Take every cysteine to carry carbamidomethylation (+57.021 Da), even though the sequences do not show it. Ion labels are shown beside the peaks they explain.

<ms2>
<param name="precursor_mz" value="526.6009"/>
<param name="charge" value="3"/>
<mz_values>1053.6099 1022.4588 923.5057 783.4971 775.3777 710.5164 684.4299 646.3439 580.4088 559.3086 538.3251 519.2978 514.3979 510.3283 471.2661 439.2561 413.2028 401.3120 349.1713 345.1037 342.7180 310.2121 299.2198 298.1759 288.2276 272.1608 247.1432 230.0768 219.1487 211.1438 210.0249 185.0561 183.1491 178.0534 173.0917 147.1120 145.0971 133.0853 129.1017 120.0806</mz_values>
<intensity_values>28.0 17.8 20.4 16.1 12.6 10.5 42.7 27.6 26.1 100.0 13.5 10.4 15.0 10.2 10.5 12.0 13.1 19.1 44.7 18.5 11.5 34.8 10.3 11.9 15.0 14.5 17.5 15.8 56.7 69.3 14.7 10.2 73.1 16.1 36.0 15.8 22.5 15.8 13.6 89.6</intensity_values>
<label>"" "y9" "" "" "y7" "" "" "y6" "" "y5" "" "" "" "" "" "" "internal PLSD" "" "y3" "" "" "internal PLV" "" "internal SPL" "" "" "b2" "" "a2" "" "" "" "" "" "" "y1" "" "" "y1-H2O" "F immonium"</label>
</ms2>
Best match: VFPLVSCESPLSDK
Probability: 0.99
Formula: C70H112N16O23S
Monoisotopic mass: 1576.7807 Da
Backbone bonds with an ion: 7 of 13
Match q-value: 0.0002
Neutral mass: 1576.781 Da

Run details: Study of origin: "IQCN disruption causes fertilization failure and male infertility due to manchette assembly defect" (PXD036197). Taxonomy: Mus musculus. Experimental condition: strain: C57BL/6J; material: testis; time: 8 weeks of age; extract: calmodulin immunoprecipitation eluate. Digestion: trypsin. Instrument: Q Exactive HF. The peak lists were processed by MaxQuant, which moves fragments of known charge to their 1+ m/z.